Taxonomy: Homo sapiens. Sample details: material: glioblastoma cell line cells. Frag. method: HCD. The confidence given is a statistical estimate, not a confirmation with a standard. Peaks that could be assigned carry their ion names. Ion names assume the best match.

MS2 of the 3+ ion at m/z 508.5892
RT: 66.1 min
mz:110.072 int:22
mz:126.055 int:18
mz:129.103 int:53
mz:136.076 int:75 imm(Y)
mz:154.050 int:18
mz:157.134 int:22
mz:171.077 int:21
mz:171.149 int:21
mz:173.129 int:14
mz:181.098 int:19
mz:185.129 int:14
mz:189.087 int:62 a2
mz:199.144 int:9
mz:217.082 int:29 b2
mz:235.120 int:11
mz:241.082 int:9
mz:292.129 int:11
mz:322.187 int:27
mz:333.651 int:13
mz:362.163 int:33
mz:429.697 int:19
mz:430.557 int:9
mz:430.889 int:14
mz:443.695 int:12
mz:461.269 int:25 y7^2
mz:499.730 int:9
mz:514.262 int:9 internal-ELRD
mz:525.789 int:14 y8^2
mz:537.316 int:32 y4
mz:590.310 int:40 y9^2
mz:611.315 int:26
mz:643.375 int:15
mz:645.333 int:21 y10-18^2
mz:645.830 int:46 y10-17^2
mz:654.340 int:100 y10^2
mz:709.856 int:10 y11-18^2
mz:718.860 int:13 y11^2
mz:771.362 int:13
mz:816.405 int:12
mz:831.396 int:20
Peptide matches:
  SEQEELRDKRAY | almost certain, 99%
Mods: none | Formula: C63H102N20O24 | Calculated monoisotopic mass: 1522.7376 Da | Precursor mass error: +5.4 ppm | Species: Homo sapiens | Neutral mass: 1522.746 Da | Stretches of unproven order: L6-D8, K9-Y12